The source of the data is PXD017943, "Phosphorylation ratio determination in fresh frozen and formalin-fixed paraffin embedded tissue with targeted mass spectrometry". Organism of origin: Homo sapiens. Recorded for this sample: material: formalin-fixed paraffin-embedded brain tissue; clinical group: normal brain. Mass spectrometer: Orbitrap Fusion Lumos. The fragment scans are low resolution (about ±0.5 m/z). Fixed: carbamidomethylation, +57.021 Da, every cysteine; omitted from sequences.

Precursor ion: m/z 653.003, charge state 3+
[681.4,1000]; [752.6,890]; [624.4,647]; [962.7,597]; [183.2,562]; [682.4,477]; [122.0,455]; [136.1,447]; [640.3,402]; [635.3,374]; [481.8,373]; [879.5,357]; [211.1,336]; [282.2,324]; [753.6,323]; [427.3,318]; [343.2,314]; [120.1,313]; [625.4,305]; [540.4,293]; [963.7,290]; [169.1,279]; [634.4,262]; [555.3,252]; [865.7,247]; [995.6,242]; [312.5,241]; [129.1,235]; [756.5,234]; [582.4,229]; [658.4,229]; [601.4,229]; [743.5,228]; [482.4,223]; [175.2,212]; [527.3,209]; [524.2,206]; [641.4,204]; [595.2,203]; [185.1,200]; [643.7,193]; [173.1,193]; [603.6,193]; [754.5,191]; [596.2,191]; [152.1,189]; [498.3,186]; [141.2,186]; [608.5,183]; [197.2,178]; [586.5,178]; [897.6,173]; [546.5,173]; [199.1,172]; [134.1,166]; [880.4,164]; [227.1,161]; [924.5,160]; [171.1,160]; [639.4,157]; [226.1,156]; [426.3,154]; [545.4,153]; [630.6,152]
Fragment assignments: y1 +R (175.2), y3 +PA (343.2), y5 +AL (527.3), y6 +P (624.4), y7 +G (681.4), y8 +A (752.6), y9 +L (865.7), y10 +P (962.7), y10(2+) (481.8), y13(2+) +PAA (601.4), b7 (756.5), b9 +PA (924.5), b10 +A (995.6), b12(2+) +PL (603.6), b2-H3PO4 (171.1), b6-H3PO4 (545.4), b10-H3PO4 (897.6), imm. Y (136.1), y6 iso1 (625.4), y7 iso1 (682.4), y8 iso1 (753.6), y10 iso1 (963.7)
Top candidate: TS[+79.9663]PYGGLPAAPLAGPALPAR
Conf.: good, 90%
Not ruled out: T[+79.9663]SPYGGLPAAPLAGPALPAR (speculative, 10%)
PTMs: phosphorylation on S2
Molecular formula: C86H138N23O27P
Theoretical neutral mass: 1955.9870 Da
Matched intensity: 44%
Bond coverage: 10 of 19
Organism: Homo sapiens